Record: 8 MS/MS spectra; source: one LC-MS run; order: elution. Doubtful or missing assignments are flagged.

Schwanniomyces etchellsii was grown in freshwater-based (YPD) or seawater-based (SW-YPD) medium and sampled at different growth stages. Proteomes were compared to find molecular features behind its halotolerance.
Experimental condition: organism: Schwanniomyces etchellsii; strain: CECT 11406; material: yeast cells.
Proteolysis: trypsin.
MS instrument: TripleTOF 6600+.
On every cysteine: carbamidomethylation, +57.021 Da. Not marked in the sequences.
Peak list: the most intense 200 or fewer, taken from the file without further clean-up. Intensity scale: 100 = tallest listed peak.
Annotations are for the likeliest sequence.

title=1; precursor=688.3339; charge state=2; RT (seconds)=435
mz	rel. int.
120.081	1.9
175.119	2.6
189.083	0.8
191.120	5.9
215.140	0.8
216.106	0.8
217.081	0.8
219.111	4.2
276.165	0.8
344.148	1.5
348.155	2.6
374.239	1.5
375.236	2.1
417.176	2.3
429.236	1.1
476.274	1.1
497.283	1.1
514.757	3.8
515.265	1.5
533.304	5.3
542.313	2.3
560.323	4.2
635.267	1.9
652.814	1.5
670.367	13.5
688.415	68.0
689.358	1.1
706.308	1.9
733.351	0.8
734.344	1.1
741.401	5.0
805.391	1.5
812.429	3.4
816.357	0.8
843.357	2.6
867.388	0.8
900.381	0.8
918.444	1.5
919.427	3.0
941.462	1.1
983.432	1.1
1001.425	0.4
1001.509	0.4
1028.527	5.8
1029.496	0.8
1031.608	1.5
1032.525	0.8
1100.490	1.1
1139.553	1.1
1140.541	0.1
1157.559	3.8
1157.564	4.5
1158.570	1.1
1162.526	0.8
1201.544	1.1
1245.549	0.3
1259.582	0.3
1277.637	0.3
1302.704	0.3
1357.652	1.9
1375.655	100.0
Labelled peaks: y1 +R 175.119 | y2 +T 276.165 | y3 +V 375.236 | y4 +T 476.274 | y5 +G 533.304 | y6 +H 670.367 | y7 +A 741.401 | y8 +A 812.429 | y9 +E 941.462 | y10 +S 1028.527 | y10 2+ 514.757 | y11 +E 1157.559 | y12 2+ +F 652.814 | b2 +AF 219.111 | b3 +E 348.155 | b6 +SEA 635.267 | b7 +A 706.308 | b8 +H 843.357 | b9 +G 900.381 | b10 +T 1001.425 | b11 +V 1100.490 | b12 +T 1201.544 | y11-H2O 1139.553 | y11-NH3 1140.541 | b4-H2O 417.176 | b10-H2O 983.432 | a2 191.120 | p 1375.655 | immonium F 120.081 | y11 iso1 1158.570
Potential peptides:
- AFESEAAHGTVTR: almost certain
Modifications: none
Neutral mass: 1374.653 Da
Order not fixed by the main ion series: none

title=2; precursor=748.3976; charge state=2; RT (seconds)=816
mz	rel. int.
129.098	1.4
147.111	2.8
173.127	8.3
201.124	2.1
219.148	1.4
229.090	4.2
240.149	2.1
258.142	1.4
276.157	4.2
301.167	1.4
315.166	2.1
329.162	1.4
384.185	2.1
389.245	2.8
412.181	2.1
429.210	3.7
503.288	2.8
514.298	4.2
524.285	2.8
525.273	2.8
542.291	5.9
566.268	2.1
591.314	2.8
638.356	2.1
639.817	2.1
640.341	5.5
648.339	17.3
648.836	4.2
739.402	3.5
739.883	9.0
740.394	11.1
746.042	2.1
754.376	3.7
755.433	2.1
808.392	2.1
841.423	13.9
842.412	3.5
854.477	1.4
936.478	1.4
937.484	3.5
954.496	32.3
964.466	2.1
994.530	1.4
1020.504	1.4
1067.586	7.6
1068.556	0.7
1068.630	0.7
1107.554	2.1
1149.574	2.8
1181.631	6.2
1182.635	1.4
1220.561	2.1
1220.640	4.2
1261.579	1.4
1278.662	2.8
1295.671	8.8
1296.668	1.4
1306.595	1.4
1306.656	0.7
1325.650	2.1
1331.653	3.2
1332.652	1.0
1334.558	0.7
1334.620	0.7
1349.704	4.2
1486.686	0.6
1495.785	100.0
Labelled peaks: y1 +K 147.111 | y2 +E 276.157 | y3 +I 389.245 | y4 +N 503.288 | y5 +H 640.341 | y6 +N 754.376 | y7 +S 841.423 | y8 +L 954.496 | y9 +I 1067.586 | y10 +N 1181.631 | y10 2+ 591.314 | y11 +N 1295.671 | y11 2+ 648.339 | b2 +TV 201.124 | b3 +N 315.166 | b4 +N 429.210 | b5 +I 542.291 | b10 1107.554 | b11 +I 1220.640 | b12 +E 1349.704 | y2-H2O 258.142 | y8-H2O 936.478 | y8-NH3 937.484 | y11-NH3 1278.662 | y11-NH3 2+ 639.817 | b4-NH3 412.181 | b5-H2O 524.285 | b5-NH3 525.273 | b6-NH3 638.356 | b12-H2O 1331.653 | a2 173.127 | a5 514.298 | p-H2O 2+ 739.402 | p-NH3 2+ 739.883 | p 1495.785 | y11 2+ iso1 648.836 | y10 iso1 1182.635 | y11 iso1 1296.668 | b12-H2O iso1 1332.652
Potential peptides:
- TVNNILSNHNIEK: almost certain
Modifications: none
Neutral mass: 1494.781 Da
Order not fixed by the main ion series: T1-V2

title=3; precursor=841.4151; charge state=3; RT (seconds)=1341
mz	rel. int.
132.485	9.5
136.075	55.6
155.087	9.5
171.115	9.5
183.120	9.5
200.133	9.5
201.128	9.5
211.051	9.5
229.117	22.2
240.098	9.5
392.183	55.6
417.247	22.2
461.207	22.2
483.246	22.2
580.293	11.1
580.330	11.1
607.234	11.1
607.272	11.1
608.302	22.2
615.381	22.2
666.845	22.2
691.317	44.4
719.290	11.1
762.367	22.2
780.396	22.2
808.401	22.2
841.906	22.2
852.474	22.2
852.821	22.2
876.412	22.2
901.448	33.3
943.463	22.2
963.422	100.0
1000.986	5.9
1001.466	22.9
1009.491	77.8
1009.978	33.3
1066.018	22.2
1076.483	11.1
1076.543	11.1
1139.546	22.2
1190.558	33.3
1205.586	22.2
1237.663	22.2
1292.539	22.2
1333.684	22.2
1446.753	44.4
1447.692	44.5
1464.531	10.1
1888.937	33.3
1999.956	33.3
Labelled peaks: y3 +EIR 417.247 | y5 +CN 691.317 | y6 +A 762.367 | y7 +N 876.412 | y8 +S 963.422 | y10 +NL 1190.558 | y16 2+ 901.448 | y17 +S 1888.937 | y18 2+ +E 1009.491 | y19 2+ +L 1066.018 | b2 +ID 229.117 | b3 +Y 392.183 | b12 2+ 666.845 | b14 2+ +NL 780.396 | y18-H2O 1999.956 | y18-NH3 2+ 1000.986 | b11-H2O 2+ 608.302 | immonium Y 136.075
Potential peptides:
- IDYLESSRPTAVNLSNACNEIR: almost certain
Modifications: only the fixed ones
Neutral mass: 2521.223 Da
Order not fixed by the main ion series: I1-D2, S7-V12, N13-L14, C18-N19, E20-R22

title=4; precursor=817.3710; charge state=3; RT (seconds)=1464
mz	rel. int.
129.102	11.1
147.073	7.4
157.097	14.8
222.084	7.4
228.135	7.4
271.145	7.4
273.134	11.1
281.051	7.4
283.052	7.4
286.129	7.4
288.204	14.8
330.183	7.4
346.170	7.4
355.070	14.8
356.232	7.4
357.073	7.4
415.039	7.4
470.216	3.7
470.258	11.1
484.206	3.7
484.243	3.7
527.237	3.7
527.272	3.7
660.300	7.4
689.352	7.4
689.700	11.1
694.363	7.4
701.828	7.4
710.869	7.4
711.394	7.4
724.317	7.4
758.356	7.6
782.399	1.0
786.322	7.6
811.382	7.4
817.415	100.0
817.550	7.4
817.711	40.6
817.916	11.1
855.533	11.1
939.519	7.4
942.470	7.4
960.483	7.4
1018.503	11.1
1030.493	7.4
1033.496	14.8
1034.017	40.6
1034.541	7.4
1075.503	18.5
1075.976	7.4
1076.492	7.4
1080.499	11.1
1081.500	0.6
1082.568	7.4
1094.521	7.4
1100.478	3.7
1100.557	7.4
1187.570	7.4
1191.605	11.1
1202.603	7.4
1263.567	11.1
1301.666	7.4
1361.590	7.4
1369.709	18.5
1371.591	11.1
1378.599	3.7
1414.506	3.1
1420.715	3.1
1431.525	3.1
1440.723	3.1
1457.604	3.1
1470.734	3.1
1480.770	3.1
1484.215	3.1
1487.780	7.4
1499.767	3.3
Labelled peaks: y2 +LR 288.204 | y5 +YNE 694.363 | y7 +TF 942.470 | y10 2+ +WHH 701.828 | y14 2+ 960.483 | y16 2+ +DD 1075.503 | b10 1371.591 | a2 273.134 | p-H2O 3+ 811.382
Potential peptides:
- NWDDM[Oxidation]EKIWHHTFYNELR: highly likely
Modifications: oxidation on M5
Neutral mass: 2449.091 Da
Order not fixed by the main ion series: N1-W2, M5-I8, W9-H10, T12-F13, Y14-E16, L17-R18

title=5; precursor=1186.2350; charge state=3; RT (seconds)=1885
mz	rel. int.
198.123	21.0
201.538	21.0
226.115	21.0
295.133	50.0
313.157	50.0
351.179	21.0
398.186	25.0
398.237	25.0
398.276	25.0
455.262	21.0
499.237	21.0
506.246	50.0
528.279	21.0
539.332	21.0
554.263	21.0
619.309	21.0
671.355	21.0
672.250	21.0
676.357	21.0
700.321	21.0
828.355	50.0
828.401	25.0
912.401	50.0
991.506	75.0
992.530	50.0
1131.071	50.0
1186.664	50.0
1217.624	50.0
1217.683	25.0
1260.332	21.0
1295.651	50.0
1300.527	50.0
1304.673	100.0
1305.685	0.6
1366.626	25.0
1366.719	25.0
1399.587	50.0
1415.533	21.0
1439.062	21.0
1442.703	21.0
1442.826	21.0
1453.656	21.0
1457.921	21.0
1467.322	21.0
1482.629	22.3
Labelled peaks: y4 506.246 | y5 +L 619.309 | y9 991.506 | y12 +SIL 1304.673 | b12 1300.527 | b13 +V 1399.587 | b15 2+ +QQ 828.355 | y6-NH3 2+ 351.179 | int(VQQV) 455.262 | y12 iso1 1305.685
Potential peptides:
- AIGDCGFEHPSEVQQVCIPQSILGTDVLCQAK: about even
Neutral mass: 3555.683 Da

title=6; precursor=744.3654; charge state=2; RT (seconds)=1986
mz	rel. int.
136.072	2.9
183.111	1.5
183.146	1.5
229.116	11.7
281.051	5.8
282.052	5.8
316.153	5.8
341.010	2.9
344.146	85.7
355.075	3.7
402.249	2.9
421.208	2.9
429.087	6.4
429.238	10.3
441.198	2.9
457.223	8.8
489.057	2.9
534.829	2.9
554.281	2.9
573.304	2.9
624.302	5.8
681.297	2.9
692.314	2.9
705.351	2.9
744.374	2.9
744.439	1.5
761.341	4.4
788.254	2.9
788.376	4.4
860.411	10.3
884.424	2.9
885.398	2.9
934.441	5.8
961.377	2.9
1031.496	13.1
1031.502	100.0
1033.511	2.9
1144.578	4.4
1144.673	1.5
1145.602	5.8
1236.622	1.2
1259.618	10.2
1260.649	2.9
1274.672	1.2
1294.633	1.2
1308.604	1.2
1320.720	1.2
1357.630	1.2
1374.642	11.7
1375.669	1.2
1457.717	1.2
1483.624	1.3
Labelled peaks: y7 934.441 | y8 +P 1031.502 | y9 +L 1144.578 | y10 +D 1259.618 | y11 +D 1374.642 | b2 +ID 229.116 | b3 +D 344.146 | b4 +L 457.223 | b5 +P 554.281 | y11-NH3 1357.630 | a3 316.153 | int(DDLP) 441.198 | immonium Y 136.072
Potential peptides:
- IDDLPFYCIGFK: highly likely
Modifications: only the fixed ones
Neutral mass: 1486.716 Da
Order not fixed by the main ion series: F6-K12

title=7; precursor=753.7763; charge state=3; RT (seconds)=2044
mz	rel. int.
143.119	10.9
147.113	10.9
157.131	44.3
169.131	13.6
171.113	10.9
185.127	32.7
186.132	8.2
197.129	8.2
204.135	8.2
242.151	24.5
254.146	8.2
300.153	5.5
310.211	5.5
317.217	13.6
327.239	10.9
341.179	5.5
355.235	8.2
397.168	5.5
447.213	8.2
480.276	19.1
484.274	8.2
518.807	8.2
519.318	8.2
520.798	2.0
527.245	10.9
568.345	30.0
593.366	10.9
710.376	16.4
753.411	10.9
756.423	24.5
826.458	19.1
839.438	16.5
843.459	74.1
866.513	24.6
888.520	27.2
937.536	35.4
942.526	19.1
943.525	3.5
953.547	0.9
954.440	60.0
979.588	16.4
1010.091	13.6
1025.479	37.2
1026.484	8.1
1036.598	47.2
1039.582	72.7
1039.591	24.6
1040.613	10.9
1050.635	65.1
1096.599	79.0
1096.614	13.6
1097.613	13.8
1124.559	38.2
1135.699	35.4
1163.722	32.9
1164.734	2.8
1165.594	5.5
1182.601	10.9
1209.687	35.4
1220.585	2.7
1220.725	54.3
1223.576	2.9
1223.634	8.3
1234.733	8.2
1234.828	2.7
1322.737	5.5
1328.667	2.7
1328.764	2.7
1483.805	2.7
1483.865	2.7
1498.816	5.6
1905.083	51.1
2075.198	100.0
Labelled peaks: y1 +K 147.113 | y2 +G 204.135 | y3 +L 317.217 | y4 +Y 480.276 | y5 +L 593.366 | y6 +Y 756.423 | y7 +S 843.459 | y8 +V 942.526 | y9 +P 1039.582 | y10 +G 1096.599 | y11 +L 1209.687 | y16 2+ 888.520 | y17 +E 1905.083 | y19 +GI 2075.198 | b2 +AL 185.127 | b3 +G 242.151 | b4 +I 355.235 | b5 +E 484.274 | b9 937.536 | b10 +I 1050.635 | b11 +L 1163.722 | b12 +G 1220.725 | a2 157.131 | a4 327.239 | int(LG-CO) 143.119 | int(LG) 171.113 | int(PV) 197.129 | int(GIE) 300.153 | int(PVI) 310.211 | int(GPVS) 341.179 | b2 iso1 186.132 | y8 iso1 943.525 | b11 iso1 1164.734
Potential peptides:
- ALGIETRPVILGPVSYLYLGK: almost certain
Modifications: none
Neutral mass: 2258.307 Da
Order not fixed by the main ion series: A1-L2, T6-V9

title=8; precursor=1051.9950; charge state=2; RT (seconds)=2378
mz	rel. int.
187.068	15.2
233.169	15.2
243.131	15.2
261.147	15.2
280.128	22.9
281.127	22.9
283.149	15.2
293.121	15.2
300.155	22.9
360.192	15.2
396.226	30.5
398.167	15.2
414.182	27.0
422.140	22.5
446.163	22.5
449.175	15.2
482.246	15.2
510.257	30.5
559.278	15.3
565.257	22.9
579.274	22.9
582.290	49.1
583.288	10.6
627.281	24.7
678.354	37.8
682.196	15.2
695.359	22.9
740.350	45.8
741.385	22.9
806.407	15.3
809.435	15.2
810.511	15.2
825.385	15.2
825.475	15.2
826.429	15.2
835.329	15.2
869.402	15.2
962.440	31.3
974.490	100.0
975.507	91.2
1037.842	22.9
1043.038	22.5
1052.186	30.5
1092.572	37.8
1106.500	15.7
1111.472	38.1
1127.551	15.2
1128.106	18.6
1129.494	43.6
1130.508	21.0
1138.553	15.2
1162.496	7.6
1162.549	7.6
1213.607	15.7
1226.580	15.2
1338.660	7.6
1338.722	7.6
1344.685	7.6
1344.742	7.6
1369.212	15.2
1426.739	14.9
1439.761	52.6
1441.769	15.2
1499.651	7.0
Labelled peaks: y2 +FN 280.128 | y5 +GEL 579.274 | y7 +NI 806.407 | y9 +PA 974.490 | b3 +FYS 398.167 | b5 +TQ 627.281 | b6 +I 740.350 | b7 +E 869.402 | b9 +EM 1129.494 | b9-H2O 1111.472 | a2 283.149 | int(IGE) 300.155 | int(MPAN) 414.182 | int(PANIGE) 582.290 | int(PANIGE) iso1 583.288
Potential peptides:
- FYSTQIEEMPANIGELFN: highly likely
Modifications: none
Neutral mass: 2101.975 Da
Order not fixed by the main ion series: F1-S3, T4-Q5, E8-M9, P10-A11, N12-I13, G14-L16, F17-N18